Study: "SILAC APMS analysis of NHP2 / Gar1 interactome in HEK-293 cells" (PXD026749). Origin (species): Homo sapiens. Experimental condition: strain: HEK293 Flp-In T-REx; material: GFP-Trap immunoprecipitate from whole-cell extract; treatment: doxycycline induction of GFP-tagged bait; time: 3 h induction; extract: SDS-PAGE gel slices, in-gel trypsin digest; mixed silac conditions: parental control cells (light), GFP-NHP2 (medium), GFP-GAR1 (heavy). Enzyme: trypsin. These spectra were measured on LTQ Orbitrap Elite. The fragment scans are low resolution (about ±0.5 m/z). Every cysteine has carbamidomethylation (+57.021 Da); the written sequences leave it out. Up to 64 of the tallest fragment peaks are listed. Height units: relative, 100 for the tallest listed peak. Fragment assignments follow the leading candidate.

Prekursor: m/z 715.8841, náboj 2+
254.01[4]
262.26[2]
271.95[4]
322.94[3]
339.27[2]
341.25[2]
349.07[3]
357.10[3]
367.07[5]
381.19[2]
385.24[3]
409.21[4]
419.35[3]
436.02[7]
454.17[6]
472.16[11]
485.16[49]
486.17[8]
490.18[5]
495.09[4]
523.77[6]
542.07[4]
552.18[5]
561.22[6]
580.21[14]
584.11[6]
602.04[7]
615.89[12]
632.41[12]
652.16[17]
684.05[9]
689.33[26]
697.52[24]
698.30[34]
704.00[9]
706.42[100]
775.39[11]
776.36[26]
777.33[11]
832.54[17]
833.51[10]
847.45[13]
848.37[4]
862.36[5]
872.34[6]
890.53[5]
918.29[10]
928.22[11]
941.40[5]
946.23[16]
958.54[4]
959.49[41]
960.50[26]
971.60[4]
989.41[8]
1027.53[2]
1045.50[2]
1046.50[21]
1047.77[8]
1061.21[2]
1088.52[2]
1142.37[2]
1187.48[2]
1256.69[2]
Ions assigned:
706.42,precursor-H2O++
959.49,y9
960.50,y9 iso1
1046.50,y10
832.54,b9-H2O
580.21,y11++
775.39,y7
472.16,b5
833.51,b9-H2O iso1
523.77,y10++
454.17,b5-H2O
862.36,y8
941.40,y9-H2O
367.07,b4-H2O
271.95,b3
254.01,b3-H2O
385.24,b4
357.10,a4
Interpretation: SPSLSPSPPSPLEK[Label:13C(6)15N(2)] [favoured]
Observed mass: 1429.754 Da